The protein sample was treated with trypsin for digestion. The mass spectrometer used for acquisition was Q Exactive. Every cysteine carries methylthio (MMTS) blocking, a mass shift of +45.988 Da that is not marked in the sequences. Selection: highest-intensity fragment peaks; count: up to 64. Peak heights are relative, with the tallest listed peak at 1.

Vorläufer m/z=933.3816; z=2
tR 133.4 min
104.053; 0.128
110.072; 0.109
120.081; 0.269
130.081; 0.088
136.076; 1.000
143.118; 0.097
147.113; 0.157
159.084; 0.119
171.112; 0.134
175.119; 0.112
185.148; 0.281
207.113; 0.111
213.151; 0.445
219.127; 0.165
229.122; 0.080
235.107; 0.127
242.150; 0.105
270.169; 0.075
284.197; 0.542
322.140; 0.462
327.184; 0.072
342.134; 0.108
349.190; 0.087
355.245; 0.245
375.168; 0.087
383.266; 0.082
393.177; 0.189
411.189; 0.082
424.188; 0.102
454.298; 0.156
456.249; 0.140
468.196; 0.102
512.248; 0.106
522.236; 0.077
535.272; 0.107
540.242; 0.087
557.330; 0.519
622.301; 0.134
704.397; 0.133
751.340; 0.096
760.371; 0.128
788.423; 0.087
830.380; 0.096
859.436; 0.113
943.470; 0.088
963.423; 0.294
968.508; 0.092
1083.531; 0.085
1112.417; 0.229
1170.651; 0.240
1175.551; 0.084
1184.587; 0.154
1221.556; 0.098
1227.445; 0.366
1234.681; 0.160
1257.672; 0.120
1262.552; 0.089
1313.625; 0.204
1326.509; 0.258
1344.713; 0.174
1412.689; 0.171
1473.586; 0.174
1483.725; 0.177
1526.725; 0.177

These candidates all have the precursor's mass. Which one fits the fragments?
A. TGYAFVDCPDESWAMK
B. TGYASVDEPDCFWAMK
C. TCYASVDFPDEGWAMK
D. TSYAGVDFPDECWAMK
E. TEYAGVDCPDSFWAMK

(A)

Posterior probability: 0.99
Annotated peaks: 104.053 (imm M); 120.081 (imm F); 136.076 (imm Y); 147.113 (y1); 322.140 (b3); 349.190 (y3); 375.168 (b4-18); 393.177 (b4); 512.248 (a5); 522.236 (b5-18); 535.272 (y4); 540.242 (b5); 622.301 (y5); 751.340 (y6); 963.423 (y8); 1112.417 (y9); 1227.445 (y10); 1326.509 (y11); 1473.586 (y12)